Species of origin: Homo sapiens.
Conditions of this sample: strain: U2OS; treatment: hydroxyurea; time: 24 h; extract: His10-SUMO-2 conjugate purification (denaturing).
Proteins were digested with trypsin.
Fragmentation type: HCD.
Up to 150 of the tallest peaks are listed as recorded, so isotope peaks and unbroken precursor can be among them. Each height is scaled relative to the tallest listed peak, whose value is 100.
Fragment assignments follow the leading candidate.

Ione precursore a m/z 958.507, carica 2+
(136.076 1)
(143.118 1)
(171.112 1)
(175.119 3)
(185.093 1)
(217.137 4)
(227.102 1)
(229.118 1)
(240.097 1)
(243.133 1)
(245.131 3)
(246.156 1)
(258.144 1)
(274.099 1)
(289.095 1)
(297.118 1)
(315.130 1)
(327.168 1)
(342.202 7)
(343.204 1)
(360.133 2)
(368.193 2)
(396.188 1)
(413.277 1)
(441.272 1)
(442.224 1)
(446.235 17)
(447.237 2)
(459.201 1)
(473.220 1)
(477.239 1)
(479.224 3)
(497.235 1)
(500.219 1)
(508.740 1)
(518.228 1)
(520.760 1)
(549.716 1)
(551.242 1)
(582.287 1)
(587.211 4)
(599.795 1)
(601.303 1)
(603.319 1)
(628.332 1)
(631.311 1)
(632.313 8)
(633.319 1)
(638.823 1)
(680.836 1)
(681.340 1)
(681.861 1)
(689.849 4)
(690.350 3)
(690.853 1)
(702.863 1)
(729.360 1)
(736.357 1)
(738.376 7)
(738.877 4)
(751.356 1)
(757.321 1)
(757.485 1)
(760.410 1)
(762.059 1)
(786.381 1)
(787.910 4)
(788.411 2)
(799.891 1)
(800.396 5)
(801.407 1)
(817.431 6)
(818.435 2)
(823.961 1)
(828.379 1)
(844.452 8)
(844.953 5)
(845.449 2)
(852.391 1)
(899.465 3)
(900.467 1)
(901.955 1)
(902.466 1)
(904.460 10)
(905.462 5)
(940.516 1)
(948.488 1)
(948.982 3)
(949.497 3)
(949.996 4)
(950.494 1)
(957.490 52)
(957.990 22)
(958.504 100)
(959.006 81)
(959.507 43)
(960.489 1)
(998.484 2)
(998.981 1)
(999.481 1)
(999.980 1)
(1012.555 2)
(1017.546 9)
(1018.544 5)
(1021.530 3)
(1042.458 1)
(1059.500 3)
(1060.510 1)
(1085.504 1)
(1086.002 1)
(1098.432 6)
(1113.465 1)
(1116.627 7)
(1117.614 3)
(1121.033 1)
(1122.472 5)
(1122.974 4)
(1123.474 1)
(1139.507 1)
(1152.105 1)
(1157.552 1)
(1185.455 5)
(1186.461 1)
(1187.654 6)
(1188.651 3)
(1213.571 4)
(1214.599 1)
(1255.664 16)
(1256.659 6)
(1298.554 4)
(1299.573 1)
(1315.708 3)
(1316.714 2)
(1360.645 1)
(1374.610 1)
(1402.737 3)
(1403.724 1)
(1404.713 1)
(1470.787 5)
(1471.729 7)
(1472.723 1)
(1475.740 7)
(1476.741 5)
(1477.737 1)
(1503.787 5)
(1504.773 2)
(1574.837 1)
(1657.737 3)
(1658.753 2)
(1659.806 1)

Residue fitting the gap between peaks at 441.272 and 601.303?
The two peaks differ by 160.031; this matches cysteine (C) with carbamidomethylation, residue mass 160.031.

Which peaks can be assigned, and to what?
mz,ion
175.119,y(1) +R
446.235,y(4) +PSS
632.313,y(5) +W
760.410,y(6) +K
817.431,y(7) +G
904.460,y(8) +S
1017.546,y(9) +L
1116.627,y(10) +V
1187.654,y(11) +A
1315.708,y(12) +Q
1475.740,y(13) +C(cam)
738.376,y(13)++
787.910,y(14)++ +V
844.452,y(15)++ +L
901.955,y(16)++ +D
229.118,b(2) +ID
342.202,b(3) +L
441.272,b(4) +V
601.303,b(5) +C(cam)
729.360,b(6) +Q
800.396,b(7) +A
899.465,b(8) +V
1012.555,b(9) +L
1470.787,b(13)
413.277,a(4)
949.497,precursor-H2O++
949.996,precursor-NH3++
958.504,precursor++
143.118,AV-CO internal
171.112,AV internal
185.093,PS internal
258.144,LSG internal
289.095,C(cam)Q internal
360.133,C(cam)QA internal
459.201,VC(cam)QA internal
343.204,b(3) iso1
447.237,y(4) iso1
633.319,y(5) iso1
738.877,y(13)++ iso1
788.411,y(14)++ iso1
801.407,b(7) iso1
818.435,y(7) iso1
844.953,y(15)++ iso1
845.449,y(15)++ iso2
900.467,b(8) iso1
905.462,y(8) iso1
950.494,precursor-NH3++ iso1
959.006,precursor++ iso1
959.507,precursor++ iso2
1018.544,y(9) iso1
1188.651,y(11) iso1
1316.714,y(12) iso1
1476.741,y(13) iso1
1477.737,y(13) iso2

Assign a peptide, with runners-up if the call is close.
* IDLVC(cam)QAVLSGKWPSSR 0.99

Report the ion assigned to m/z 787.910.
The ion y(14)++ accounts for m/z 787.910: the last 14 residues (VCQAVLSGKWPSSR), charge 2+.